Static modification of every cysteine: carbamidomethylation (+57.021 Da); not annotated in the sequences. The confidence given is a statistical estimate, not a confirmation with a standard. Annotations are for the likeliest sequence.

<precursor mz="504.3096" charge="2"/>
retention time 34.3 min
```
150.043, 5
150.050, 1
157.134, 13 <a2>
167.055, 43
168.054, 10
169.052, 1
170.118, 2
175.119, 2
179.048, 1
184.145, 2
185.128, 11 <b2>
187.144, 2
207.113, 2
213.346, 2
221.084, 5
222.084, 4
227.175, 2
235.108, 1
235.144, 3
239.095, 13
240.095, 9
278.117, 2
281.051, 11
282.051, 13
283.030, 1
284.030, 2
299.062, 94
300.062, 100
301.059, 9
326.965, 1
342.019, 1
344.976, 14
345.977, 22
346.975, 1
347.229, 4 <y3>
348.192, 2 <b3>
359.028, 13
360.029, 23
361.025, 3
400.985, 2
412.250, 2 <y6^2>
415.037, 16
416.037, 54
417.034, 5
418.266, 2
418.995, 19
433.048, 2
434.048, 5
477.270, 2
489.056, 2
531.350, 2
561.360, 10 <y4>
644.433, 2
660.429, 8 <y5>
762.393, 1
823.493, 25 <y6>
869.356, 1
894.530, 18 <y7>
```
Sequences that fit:
* IAYVK(hib)SLK (possible, 40%)
Neutral mass: 1006.605 Da

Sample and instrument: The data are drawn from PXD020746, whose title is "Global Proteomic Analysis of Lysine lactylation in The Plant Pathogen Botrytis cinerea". Peptides were produced with trypsin as the protease. Fragmentation was carried out by HCD, with Q Exactive HF as the instrument.